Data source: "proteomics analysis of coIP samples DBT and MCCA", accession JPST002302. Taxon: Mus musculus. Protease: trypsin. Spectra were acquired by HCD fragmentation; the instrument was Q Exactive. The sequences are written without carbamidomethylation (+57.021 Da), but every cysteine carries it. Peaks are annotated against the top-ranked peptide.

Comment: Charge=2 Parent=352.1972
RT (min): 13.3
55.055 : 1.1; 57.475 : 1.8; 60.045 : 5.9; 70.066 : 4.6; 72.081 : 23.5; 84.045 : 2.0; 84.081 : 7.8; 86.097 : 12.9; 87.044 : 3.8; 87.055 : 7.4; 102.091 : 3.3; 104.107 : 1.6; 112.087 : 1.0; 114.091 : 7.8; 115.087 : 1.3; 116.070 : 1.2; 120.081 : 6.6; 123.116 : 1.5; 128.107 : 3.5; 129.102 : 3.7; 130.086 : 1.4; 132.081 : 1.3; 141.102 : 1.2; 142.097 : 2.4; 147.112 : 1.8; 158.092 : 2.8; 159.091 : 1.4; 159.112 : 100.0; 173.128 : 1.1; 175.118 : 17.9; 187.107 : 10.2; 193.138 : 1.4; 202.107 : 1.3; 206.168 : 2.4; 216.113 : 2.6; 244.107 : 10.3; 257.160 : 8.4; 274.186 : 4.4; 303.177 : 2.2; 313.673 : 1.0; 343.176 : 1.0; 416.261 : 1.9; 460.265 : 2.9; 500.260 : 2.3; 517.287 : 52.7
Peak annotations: no ion series assigned
Rank 1: unidentified